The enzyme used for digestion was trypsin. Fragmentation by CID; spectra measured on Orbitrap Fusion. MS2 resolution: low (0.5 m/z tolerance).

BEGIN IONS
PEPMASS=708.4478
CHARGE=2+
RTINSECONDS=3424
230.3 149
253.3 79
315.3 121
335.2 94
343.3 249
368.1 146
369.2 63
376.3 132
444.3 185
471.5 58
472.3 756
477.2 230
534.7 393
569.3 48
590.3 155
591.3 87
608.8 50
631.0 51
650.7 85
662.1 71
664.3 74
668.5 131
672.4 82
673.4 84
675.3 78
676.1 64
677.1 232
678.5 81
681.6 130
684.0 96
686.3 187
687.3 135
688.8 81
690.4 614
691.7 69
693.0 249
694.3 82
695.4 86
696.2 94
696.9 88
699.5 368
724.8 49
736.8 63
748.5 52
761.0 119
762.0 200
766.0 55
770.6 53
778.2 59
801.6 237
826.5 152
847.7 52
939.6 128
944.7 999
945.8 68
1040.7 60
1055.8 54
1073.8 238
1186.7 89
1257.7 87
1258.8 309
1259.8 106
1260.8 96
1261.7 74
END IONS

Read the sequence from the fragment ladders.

In neutral form, the 2+ precursor at m/z 708.4478 has a mass of 1414.881 Da.

y ions read from the C-terminal end; the starting point is water plus a proton (19.018):
y1 376.3: +357.3 = K(+229.16)
y2 477.2: +100.9 = T
y3 590.3: +113.1 = L/I
y5 847.7: +257.4 = a gap consistent with A + W, or C(+57.02) + P, or E + Q, or R + T
y6 944.7: +97.0 = P
y7 1073.8: +129.1 = E
Subtracting the last y ion from MH+: 342.1 = L/I with the terminal +229.16

b ions: N-terminus first, starting mass one proton (1.007):
b1 343.3: +342.3 = L/I with the terminal +229.16
b2 472.3: +129.0 = E
b3 569.3: +97.0 = P
b5 826.5: +257.2 = a gap consistent with A + W, or C(+57.02) + P, or E + Q, or R + T
b6 939.6: +113.1 = L/I
b7 1040.7: +101.1 = T
Step from the final b ion to the whole peptide (MH+ - H2O): 357.2 = K(+229.16)

Sequence with mass gaps: [+229.1629]-LEP<257.2>LTK[+229.1629]. Leu and Ile weigh the same, so both are written L.

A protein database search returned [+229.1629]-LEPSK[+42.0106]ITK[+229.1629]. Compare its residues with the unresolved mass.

The gap of 257.2 is SK[+42.0106], calculated 257.138.
Whole peptide: calculated 1414.880 Da, measured 1414.881.

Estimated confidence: 99%
Ion assignments:
- y6, 944.7
- b2, 472.3
- precursor-H2O(2+), 699.5
- b1, 343.3
- y7, 1073.8
- y2, 477.2
- a2, 444.3
- y3, 590.3
- b5, 826.5
- y1, 376.3
- b6, 939.6
- a1, 315.3
- y6 M+1, 945.8
- b7, 1040.7
- y7-H2O, 1055.8
- y5, 847.7
- b3, 569.3